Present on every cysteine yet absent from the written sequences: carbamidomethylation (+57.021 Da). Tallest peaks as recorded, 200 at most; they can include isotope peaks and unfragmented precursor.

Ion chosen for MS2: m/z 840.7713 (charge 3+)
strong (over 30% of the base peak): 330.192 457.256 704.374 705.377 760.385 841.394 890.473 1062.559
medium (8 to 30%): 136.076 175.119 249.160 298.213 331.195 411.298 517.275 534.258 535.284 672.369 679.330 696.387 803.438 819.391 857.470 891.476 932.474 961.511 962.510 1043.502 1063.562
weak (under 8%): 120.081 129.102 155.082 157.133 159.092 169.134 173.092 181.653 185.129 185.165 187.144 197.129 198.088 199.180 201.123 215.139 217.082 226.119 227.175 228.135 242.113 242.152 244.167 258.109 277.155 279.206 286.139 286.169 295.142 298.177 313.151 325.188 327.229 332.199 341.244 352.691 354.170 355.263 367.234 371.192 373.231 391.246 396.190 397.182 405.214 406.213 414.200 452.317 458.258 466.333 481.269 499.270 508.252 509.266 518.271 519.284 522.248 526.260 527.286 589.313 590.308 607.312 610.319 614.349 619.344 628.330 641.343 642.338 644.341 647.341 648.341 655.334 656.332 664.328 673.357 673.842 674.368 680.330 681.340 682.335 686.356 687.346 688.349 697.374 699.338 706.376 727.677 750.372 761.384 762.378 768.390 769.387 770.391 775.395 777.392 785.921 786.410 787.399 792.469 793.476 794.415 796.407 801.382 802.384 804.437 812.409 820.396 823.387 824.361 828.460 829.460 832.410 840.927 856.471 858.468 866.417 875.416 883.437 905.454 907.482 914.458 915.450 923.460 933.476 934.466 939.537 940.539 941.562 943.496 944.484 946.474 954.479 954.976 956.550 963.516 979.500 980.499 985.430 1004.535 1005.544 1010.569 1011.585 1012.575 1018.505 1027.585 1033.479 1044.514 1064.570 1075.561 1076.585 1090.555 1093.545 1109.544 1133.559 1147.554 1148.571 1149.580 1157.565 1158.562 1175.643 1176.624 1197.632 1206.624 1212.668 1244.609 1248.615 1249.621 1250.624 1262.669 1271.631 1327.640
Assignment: YLQELGDLPTNTLTASVPVGFER
How sure: confident, 99%
Modified residues: none | Molecular formula: C113H178N28O37 | Theoretical neutral mass: 2519.2908 Da | Mass error: +0.5 ppm | Cleavages seen: 16 of 22 | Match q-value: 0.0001 | Protein's organism: Mycobacterium tuberculosis | Neutral mass: 2519.292 Da
What each peak is: y(10) at 1062.559 | y(8) at 890.473 | y(10)+i at 1063.562 | y(9) at 961.511 | y(7) at 803.438 | b(8) at 932.474 | a(2) at 249.160 | y(8)+i at 891.476 | imm Y at 136.076 | y(9)+i at 962.510 | y(1) at 175.119 | b(4) at 534.258 | b(7) at 819.391 | b(5) at 647.341 | b(3) at 405.214 | y(4) at 508.252 | y(7)+i at 804.437 | y(11) at 1175.643 | int PTNT at 414.200 | int PTN at 313.151 | b(2) at 277.155 | b(8)+i at 933.476 | int LQE at 371.192 | y(6)(2+) at 352.691 | y(10)+2i at 1064.570 | b(5)+i at 648.341 | imm F at 120.081 | y(5)-18 at 589.313 | b(7)-18 at 801.382 | b(8)-18 at 914.458 | int LGD at 286.139 | y(7)-17 at 786.410 | y(9)-18 at 943.496 | y(9)-17 at 944.484 | int PTNTL at 527.286 | y(15)-18(2+) at 785.921 | a(5) at 619.344 | b(7)+i at 820.396 | y(9)+2i at 963.516 | b(6)-18 at 686.356 | int PTNTLT at 628.330 | y(3)(2+) at 226.119 | b(7)-18+i at 802.384 | int PTN-18 at 295.142 | b(11) at 1244.609 | b(3)+i at 406.213

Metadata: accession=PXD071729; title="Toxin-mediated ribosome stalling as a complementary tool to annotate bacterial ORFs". The sample was obtained from Mycobacterium tuberculosis H37Rv. Cleaved with trypsin. Acquisition was done on Orbitrap Eclipse.